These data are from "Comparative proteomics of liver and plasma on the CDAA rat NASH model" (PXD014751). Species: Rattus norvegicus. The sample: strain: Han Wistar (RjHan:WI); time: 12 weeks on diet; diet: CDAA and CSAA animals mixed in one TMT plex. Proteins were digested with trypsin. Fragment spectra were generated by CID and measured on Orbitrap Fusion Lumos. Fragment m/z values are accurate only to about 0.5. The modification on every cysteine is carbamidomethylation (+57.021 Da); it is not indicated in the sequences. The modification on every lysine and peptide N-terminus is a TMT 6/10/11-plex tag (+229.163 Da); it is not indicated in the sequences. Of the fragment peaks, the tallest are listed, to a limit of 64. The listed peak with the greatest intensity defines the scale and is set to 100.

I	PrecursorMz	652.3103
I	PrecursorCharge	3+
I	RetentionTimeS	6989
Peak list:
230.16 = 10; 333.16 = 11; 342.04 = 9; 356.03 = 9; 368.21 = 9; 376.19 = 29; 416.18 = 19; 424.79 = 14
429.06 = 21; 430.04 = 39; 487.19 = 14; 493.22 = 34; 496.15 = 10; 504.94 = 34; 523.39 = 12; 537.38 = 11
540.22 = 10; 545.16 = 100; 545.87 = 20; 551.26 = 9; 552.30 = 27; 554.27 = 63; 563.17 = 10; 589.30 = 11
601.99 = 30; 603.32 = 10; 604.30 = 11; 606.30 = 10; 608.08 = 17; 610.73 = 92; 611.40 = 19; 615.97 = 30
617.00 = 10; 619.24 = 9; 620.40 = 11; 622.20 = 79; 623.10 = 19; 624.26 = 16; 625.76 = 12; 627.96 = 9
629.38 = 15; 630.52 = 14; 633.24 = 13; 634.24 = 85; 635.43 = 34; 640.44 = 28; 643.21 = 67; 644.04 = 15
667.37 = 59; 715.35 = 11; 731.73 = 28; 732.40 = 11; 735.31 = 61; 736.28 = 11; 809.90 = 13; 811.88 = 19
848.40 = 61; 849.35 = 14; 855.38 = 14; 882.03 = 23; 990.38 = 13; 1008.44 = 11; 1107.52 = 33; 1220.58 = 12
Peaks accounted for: y3 333.16; y6++ 368.21; y7++ 424.79; y4 493.22; b8++ 504.94; b9-H2O++ 545.16; b9++ 554.27; b10-H2O++ 601.99; a4 606.30; b10++ 610.73; y5 622.20; y5 13C 623.10; y11++ 633.24; b4 634.24; b4 13C 635.43; b11++ 667.37; y6 735.31; y6 13C 736.28; b13++ 811.88; y7 848.40; y7 13C 849.35; b14++ 855.38; b15-H2O++ 882.03; b8-H2O 990.38; b8 1008.44; b9 1107.52; b10 1220.58
Interpretation: ESTSGDDSVLIECSAR
ID confidence: very high
Modifications: only the fixed ones; Matched intensity: 60%; Cleavages seen: 9 of 15; From protein: Heat shock 70 kDa protein 14 (Hspa14, Q6AYB4); Protein positions: 382-397; Observed mass: 1953.909 Da; Residues whose order the peaks leave open: E1-S4, D6-S8, A15-R16